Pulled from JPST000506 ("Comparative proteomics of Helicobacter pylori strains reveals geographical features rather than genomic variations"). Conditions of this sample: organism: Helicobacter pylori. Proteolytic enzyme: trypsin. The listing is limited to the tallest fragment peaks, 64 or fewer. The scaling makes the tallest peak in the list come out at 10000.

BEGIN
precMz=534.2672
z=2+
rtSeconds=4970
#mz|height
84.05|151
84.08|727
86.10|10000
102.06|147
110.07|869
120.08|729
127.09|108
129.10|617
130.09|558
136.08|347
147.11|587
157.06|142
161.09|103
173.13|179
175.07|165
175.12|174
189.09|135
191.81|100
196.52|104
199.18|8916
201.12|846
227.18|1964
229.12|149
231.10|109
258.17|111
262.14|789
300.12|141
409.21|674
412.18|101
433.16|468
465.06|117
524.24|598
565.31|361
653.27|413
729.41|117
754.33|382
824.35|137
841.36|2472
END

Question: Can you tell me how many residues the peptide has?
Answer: 9 residues long.

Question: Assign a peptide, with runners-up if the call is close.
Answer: LLSTEDFDK
Match probability: 99%

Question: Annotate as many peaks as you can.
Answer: 84.05: imm E-H2O, 84.08: imm K-NH3, 86.10: imm L/I, 102.06: imm E, 120.08: imm F, 129.10: y_1-H2O, 130.09: y_1-NH3, 147.11: y_1, 161.09: int ST-CO, 173.13: int LS-CO, 189.09: int ST, 199.18: a_2, 201.12: int LS, 227.18: b_2, 231.10: int TE, 262.14: y_2, 409.21: y_3, 412.18: y_7-H2O²⁺, 433.16: int STED, 524.24: y_4, 653.27: y_5, 754.33: y_6, 841.36: y_7

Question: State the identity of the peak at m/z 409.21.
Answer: Ion y_3 is the peak at m/z 409.21: the last 3 residues (FDK), charge 1+.

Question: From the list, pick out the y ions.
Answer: y1, y2, y3, y4, y5, y6 and y7.

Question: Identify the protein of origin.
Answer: Fumarate hydratase class II (fumA, Q9RNG1, Helicobacter pylori), residues 443 to 451.